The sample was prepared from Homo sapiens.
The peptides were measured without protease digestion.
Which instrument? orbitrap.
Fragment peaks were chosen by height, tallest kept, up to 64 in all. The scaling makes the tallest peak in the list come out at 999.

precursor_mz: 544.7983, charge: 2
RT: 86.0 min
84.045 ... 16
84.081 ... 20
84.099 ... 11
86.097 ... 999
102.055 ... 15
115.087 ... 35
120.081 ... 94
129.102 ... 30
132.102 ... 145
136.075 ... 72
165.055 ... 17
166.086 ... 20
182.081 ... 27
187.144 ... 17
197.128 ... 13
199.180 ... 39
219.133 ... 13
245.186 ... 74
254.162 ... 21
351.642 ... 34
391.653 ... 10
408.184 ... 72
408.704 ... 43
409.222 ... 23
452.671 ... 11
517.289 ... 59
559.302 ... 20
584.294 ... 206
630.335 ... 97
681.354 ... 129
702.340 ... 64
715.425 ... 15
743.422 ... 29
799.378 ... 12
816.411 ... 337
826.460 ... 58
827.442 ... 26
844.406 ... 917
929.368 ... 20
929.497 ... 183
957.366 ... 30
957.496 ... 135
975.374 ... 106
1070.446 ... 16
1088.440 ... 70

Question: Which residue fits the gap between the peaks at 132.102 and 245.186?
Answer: Observed 113.084, residue mass 113.084, matched to leucine or isoleucine (L/I).

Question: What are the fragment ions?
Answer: 132.102 is y1 +L | 245.186 is y2 +I | 254.162 is b2 +RP | 584.294 is b5 +WSG | 681.354 is b6 +P | 844.406 is b7 +Y | 957.496 is b8 +I | 816.411 is a7 | 929.497 is a8 | 86.097 is immonium L/I | 136.075 is immonium Y

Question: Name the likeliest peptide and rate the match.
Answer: RPWSGPYIL
Estimated probability: 0.99
Next best: none

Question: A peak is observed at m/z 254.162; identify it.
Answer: m/z 254.162 is identified as b2, representing the first 2 residues (RP), charge 1+.